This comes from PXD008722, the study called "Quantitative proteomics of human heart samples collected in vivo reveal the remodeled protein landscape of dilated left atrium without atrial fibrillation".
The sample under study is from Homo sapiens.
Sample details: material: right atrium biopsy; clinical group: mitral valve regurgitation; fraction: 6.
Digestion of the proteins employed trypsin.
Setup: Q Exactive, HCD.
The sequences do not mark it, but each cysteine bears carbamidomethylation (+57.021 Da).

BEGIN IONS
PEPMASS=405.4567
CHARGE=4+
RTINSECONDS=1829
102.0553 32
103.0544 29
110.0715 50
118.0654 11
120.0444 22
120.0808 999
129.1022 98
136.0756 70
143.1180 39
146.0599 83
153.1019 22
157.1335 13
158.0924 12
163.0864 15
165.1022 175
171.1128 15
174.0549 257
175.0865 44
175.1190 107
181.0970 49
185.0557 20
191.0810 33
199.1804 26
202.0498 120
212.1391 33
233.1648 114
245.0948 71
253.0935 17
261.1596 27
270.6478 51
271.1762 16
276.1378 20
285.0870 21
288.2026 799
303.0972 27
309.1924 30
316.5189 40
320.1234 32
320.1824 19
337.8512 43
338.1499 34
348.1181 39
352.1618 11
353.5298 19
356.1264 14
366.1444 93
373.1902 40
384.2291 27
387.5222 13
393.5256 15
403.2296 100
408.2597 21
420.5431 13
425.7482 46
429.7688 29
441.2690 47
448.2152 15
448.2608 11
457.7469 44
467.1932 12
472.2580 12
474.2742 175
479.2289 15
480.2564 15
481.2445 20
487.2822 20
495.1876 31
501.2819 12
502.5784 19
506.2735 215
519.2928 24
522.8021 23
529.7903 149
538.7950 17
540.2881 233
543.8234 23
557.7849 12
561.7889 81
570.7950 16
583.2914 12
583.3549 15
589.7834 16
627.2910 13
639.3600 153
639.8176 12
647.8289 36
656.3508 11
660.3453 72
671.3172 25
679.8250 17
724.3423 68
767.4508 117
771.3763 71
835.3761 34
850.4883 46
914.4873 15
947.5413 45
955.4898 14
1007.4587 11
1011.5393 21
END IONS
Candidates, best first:
1. LFW(+31.99)EPM(+15.99)KVHDIR, 90%
Modified residues: dioxidation on W3 and oxidation on M6 | Elemental formula: C74H111N19O20S | Error: +0.2 ppm | Explained intensity: 67% | Bonds covered: 11 of 11 | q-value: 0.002 | Residues whose order the peaks leave open: none
Fragment ions:
m/z 102.0553: immonium E
m/z 110.0715: immonium H
m/z 120.0808: immonium F
m/z 158.0924: y_1-NH3
m/z 175.1190: y_1
m/z 233.1648: a_2
m/z 245.0948: int. PM(+15.99)
m/z 253.0935: int. HD
m/z 261.1596: b_2
m/z 270.6478: y_4^2
m/z 271.1762: y_2-NH3
m/z 276.1378: int. M(+15.99)K
m/z 288.2026: y_2
m/z 320.1234: int. W(+31.99)E-CO
m/z 320.1824: y_5^2
m/z 337.8512: y_8^3
m/z 338.1499: int. FW(+31.99)-CO
m/z 348.1181: int. W(+31.99)E
m/z 352.1618: int. VHD
m/z 366.1444: int. FW(+31.99)
m/z 373.1902: int. PM(+15.99)K
m/z 384.2291: y_6^2
m/z 403.2296: y_3
m/z 425.7482: y_7-CH4SO^2
m/z 457.7469: y_7^2
m/z 472.2580: int. PM(+15.99)KV
m/z 474.2742: y_8-CH4SO^2
m/z 479.2289: b_3
m/z 480.2564: int. KVHD
m/z 495.1876: int. FW(+31.99)E
m/z 502.5784: y_11^3
m/z 506.2735: y_8^2
m/z 538.7950: y_9-CH4SO^2
m/z 540.2881: y_4
m/z 561.7889: y_9-H2O^2
m/z 570.7950: y_9^2
m/z 639.3600: y_5
m/z 647.8289: y_10-CH4SO^2
m/z 671.3172: y_10-NH3^2
m/z 679.8250: y_10^2
m/z 724.3423: int. PM(+15.99)KVHD
m/z 767.4508: y_6
m/z 850.4883: y_7-CH4SO
m/z 914.4873: y_7
m/z 947.5413: y_8-CH4SO
m/z 1011.5393: y_8